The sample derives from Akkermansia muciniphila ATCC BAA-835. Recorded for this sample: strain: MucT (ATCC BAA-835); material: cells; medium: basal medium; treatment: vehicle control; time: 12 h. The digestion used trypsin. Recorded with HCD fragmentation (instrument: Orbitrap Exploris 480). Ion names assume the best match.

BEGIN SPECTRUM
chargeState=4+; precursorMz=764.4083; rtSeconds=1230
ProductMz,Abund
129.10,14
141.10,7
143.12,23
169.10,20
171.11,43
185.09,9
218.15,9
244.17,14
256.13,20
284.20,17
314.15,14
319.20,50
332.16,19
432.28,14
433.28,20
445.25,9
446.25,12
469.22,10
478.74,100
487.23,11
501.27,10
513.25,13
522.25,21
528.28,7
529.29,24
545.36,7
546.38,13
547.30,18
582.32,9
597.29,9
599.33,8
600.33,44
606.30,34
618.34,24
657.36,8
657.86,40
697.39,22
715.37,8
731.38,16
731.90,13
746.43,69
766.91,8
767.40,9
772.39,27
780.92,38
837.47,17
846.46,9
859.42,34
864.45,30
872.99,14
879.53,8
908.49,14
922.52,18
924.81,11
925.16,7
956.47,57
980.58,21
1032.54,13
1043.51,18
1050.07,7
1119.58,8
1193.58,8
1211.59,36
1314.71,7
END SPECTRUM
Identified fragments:
244.17  y(2)
501.27  y(4)
715.37  y(6)
772.39  y(7)
859.42  y(8)
956.47  y(9)
478.74  y(9)^2
1043.51  y(10)
522.25  y(10)^2
1211.59  y(12)
606.30  y(12)^2
171.11  b(2)
284.20  b(3)
879.53  b(9)
980.58  b(10)
837.47  b(16)^2
872.99  b(17)^2
922.52  b(18)^2
1050.07  b(21)^2
129.10  y(1)-H2O
513.25  y(10)-H2O^2
1193.58  y(12)-H2O
597.29  y(12)-H2O^2
143.12  a(2)
141.10  int(PA-CO)
169.10  int(PA)
185.09  int(SP)
256.13  int(PAS)
Assignment: AVLPAVKAETPPEQKNAVPASPSGDVEQPK (confident)
Mods: none | Theoretical neutral mass: 3053.6033 Da | Matched intensity: 49% | Organism: Akkermansia muciniphila